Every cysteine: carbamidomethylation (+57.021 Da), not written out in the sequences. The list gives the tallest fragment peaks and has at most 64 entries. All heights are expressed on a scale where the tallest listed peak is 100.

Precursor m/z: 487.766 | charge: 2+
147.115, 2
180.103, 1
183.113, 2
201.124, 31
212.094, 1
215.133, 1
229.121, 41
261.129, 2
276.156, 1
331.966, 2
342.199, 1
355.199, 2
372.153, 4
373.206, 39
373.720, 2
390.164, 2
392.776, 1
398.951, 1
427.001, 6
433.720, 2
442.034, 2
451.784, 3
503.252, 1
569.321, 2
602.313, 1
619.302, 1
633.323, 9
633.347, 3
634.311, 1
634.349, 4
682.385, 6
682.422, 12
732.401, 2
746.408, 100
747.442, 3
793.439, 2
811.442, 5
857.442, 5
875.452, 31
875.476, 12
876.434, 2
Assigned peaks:
147.115 → y1 +K
276.156 → y2 +E
373.206 → y3 +P
633.323 → y5 +M(+15.99)L
746.408 → y6 +L
875.452 → y7 +E
229.121 → b2 +VE
342.199 → b3 +L
602.313 → b5 +M(+15.99)L
355.199 → y3-H2O
857.442 → y7-H2O
201.124 → a2
503.252 → int ELM(+15.99)L
Assignment: VELM(+15.99)LPEK 0.99
Theoretical neutral mass: 973.5154 Da
Intensity explained: 76%
Residues the ladder does not order: M4-L5

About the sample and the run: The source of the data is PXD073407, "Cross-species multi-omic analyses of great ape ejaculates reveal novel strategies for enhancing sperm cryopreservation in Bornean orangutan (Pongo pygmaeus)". Species in the dataset: Pan troglodytes and Pongo pygmaeus. The sample: material: sperm cells. The protein sample was treated with trypsin for digestion. The mass spectrometer was Orbitrap Fusion.